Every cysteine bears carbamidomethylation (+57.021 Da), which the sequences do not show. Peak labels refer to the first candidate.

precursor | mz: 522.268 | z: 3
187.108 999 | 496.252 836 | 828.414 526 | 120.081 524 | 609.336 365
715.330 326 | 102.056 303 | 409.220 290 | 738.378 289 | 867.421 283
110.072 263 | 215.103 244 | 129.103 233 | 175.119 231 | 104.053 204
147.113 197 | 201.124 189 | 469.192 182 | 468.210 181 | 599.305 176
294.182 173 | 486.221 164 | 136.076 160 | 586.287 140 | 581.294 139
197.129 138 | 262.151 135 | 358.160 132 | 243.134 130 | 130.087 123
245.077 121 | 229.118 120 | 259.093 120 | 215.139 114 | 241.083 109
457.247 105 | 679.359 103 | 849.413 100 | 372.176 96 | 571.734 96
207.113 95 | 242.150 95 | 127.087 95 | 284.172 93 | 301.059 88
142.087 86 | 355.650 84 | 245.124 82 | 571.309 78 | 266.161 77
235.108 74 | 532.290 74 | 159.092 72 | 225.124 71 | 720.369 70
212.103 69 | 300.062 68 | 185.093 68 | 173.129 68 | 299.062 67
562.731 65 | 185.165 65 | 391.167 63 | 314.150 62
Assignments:
mz,ion
175.119,y1 +R
262.151,y2 +S
409.220,y3 +F
496.252,y4 +S
609.336,y5 +L
738.378,y6 +E
867.421,y7 +E
242.150,b2 +QL
486.221,b4 +ED
599.305,b5 +L
245.124,y2-NH3
720.369,y6-H2O
849.413,y7-H2O
225.124,b2-NH3
468.210,b4-H2O
469.192,b4-NH3
581.294,b5-H2O
571.309,a5
358.160,int(LED)
372.176,int(EEL)
102.056,imm E
120.081,imm F
Candidate peptides:
1. QLEDLVEELSFSR (high)
Modified residues: none
Chemical formula: C68H109N17O25
Calculated monoisotopic mass: 1563.7781 Da
Intensity explained: 43%
Neutral mass: 1563.782 Da
Order taken from the database: Q1-L2, E3-D4

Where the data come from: This sample is of Homo sapiens origin. Digestion protease: trypsin. The data were collected using HCD fragmentation.